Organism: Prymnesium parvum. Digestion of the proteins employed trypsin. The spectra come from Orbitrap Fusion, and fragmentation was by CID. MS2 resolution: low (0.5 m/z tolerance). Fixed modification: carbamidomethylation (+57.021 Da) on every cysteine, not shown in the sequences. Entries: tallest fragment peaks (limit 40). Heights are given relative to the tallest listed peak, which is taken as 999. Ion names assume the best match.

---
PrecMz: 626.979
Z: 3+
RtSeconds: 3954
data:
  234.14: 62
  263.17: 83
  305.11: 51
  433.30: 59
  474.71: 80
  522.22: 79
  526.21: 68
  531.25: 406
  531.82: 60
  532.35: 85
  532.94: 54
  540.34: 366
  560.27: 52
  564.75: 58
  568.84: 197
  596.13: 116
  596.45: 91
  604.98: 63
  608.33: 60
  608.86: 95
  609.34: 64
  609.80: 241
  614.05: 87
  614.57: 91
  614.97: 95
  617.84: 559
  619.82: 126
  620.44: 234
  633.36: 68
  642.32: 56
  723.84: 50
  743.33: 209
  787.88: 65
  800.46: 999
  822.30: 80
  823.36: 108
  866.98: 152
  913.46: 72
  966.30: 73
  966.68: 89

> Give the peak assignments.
[(800.46, "y7"), (531.25, "b10-H2O²⁺"), (540.34, "b10²⁺"), (620.44, "b5"), (743.33, "y6"), (568.84, "b11²⁺"), (866.98, "b16²⁺"), (596.13, "y5"), (823.36, "b15²⁺"), (966.68, "b9"), (474.71, "b9-H2O²⁺"), (822.30, "b7"), (913.46, "y8"), (633.36, "b12-H2O²⁺"), (787.88, "b14²⁺"), (234.14, "y2"), (433.30, "y4"), (642.32, "b12²⁺"), (305.11, "y3"), (723.84, "b13²⁺")]

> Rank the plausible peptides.
IHQQLSDGSLGFYQASK
ID confidence: almost certain
Other candidates: n/a

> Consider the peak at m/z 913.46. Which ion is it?
m/z 913.46 is identified as y8, representing the last 8 residues (LGFYQASK), charge 1+.

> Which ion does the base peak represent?
The ion y7 accounts for m/z 800.46: the last 7 residues (GFYQASK), charge 1+.